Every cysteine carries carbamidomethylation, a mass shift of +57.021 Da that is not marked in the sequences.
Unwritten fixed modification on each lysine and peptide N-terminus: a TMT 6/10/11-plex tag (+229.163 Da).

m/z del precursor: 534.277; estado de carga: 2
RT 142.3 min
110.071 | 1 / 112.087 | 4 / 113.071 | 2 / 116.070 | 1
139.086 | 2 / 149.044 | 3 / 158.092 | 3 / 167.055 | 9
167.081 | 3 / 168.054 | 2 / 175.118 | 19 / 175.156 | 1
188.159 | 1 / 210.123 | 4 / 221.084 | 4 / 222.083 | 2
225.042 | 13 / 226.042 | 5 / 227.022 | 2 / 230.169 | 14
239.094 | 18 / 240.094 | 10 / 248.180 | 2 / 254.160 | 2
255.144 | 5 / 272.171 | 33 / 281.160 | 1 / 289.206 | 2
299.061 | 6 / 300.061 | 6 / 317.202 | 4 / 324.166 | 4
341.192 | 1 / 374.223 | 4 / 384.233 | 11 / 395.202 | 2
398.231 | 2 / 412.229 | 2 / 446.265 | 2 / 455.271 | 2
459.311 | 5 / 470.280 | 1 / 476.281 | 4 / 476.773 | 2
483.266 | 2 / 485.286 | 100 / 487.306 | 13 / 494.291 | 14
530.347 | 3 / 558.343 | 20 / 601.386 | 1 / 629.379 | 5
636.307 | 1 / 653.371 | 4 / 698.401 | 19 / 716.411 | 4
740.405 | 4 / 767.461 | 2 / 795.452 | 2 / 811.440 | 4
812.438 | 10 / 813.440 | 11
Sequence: SGLAAS(+79.97)PR, 0.99
Mods: phosphorylation on S6 | Elemental formula: C39[13C]4H76N12[15N]O16P | Theoretical neutral mass: 1066.5375 Da | Explained intensity: 60% | Bond coverage: 7 of 7 | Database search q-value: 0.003 | Protein's organism: Chlamydomonas reinhardtii | Precursor neutral mass: 1066.539 Da | Residues whose order the peaks leave open: none
Ion assignments:
y1	175.118
y2	272.171
b1	317.202
b2	374.223
b3	487.306
b4	558.343
b5	629.379
y1-NH3	158.092
y2-H2O	254.160
y2-NH3	255.144
y3-H3PO4	341.192
y4-H3PO4	412.229
y5-H3PO4	483.266
y7-H3PO4	653.371
b6-H3PO4	698.401
b7-H3PO4	795.452
a1	289.206
a3	459.311
a4	530.347
a5	601.386
precursor-H3PO4(2+)	485.286
immonium R-NH3	112.087
cleaved tag	230.169

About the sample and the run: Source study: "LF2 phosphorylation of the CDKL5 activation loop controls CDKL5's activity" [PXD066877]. The biological source of the sample is Chlamydomonas reinhardtii. Sample details: method: TMT 6-plex, Q Exactive Plus. The protease used was trypsin. Note that fragmentation was by HCD.